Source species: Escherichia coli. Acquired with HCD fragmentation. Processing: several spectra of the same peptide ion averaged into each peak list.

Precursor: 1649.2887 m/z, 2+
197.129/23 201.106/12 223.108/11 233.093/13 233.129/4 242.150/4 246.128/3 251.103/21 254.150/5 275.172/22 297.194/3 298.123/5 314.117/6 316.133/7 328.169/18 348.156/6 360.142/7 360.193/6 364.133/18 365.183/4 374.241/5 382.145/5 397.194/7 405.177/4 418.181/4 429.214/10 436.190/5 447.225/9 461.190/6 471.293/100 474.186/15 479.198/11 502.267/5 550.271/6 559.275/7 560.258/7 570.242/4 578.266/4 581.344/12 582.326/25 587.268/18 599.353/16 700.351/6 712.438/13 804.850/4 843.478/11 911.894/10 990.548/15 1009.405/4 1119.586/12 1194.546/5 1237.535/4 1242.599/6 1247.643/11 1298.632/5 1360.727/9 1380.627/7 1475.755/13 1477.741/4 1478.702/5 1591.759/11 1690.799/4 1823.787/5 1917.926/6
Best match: VPMM(+15.99)NIINGGEHADNNVDIQEFMIQPVGAK (probable, 85%) / VPM(+15.99)MNIINGGEHADNNVDIQEFMIQPVGAK (unlikely, 15%)
Too few site-determining ions to place the modification firmly.
Mods: oxidation on M4; Theoretical neutral mass: 3296.5628 Da; Residues whose order the peaks leave open: V1-P2, M4-I6, I7-A13, D14-V17, G28-K30
Fragment annotation for the leading candidate: y3 at 275.17; y4 at 374.24; y5 at 471.29; y6 at 599.35; y7 at 712.44; y8 at 843.48; y9 at 990.55; y10 at 1119.59; y11 at 1247.64; y12 at 1360.73; y13 at 1475.76; y17 at 1917.93; y24^2 at 1298.63; b2 at 197.13; b3 at 328.17; b13 at 1380.63; y6-NH3 at 582.33; internal IQ at 242.15; internal PVG at 254.15; internal QEF at 405.18